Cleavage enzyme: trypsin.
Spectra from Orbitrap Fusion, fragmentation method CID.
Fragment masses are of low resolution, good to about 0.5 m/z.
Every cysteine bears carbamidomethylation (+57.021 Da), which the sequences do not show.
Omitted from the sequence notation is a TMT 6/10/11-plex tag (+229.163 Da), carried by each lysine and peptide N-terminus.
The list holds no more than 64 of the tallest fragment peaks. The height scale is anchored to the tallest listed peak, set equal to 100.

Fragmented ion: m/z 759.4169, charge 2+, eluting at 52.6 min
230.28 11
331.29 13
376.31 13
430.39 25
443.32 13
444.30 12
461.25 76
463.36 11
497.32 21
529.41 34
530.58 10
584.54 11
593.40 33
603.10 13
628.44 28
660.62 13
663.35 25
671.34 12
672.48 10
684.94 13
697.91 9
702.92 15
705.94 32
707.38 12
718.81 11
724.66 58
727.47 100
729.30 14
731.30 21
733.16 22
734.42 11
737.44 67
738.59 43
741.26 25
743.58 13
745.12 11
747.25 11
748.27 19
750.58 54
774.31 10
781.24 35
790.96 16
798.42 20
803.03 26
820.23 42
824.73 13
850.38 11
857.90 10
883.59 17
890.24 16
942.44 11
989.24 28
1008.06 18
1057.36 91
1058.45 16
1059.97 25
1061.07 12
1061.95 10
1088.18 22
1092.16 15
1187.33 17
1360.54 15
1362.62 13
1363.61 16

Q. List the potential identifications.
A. TVVVQWDQGTR - 99%

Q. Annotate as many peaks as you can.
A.
331.29  b1
430.39  b2
443.32  y4-H2O
461.25  y4
529.41  b3
530.58  b3 isotope
628.44  b4
750.58  p-H2O++
890.24  y7
942.44  b6
989.24  y8
1057.36  b7
1058.45  b7 isotope

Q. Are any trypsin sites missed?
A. It has none.

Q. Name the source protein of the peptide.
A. E3 ubiquitin-protein ligase MIB2 (MIB2, Q96AX9), residues 51 to 61.

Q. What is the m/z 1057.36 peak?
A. m/z 1057.36 is due to b7, that is, the first 7 residues (TVVVQWD), charge 1+.

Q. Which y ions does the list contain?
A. y4, y7 and y8.